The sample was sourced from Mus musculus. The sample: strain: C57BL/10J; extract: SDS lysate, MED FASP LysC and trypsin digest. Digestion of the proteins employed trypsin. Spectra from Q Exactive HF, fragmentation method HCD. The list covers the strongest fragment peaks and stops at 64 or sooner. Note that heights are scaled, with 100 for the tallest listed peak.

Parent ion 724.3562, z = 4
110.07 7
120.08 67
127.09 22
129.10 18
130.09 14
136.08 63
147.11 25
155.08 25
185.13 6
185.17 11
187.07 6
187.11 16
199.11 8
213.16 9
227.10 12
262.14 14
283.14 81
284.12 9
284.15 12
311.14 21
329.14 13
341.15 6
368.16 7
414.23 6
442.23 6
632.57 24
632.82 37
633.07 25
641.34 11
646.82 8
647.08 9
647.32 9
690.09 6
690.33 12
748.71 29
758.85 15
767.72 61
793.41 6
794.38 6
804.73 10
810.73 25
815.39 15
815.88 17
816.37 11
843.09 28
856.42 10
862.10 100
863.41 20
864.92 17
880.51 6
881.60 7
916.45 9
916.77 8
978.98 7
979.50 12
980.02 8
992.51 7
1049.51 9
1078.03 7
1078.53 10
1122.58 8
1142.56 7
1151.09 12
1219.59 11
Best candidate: FYGPEGPYGVFAGRDASRGLATFCLDK
Match probability: 90%
Lower-ranked matches: -
Mods: none
Molecular formula: C132H192N34O38S
Calculated mass: 2893.3857 Da
Precursor error: +3.4 ppm
Explained intensity: 71%
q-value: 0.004
Protein match: Membrane-associated progesterone receptor component 1 (Pgrmc1, O55022)
Organism: Mus musculus
Observed mass: 2893.396 Da
Order taken from the database: P7-Y8, G9-D15, A16-L20, A21-L25
Peak identities:
120.08  imm F
127.09  internal GP-CO
129.10  y(1)-H2O
130.09  y(1)-NH3
136.08  imm Y
147.11  y(1)
155.08  internal GP
185.13  internal LA
187.07  internal EG
199.11  internal PE-CO
227.10  internal PE
262.14  y(2)
283.14  a(2)
284.12  internal GPE
311.14  b(2)
341.15  internal GPEG
368.16  b(3)
632.57  y(24)++++
632.82  y(12)-NH3++
641.34  y(12)++
646.82  y(25)++++
690.33  y(13)-NH3++
748.71  y(21)+++
767.72  y(22)+++
810.73  y(23)+++
843.09  y(24)+++
862.10  y(25)+++
916.45  y(26)+++
916.77  b(26)+++
992.51  y(19)++
1049.51  b(20)++
1122.58  y(21)++
1142.56  y(22)-NH3++
1151.09  y(22)++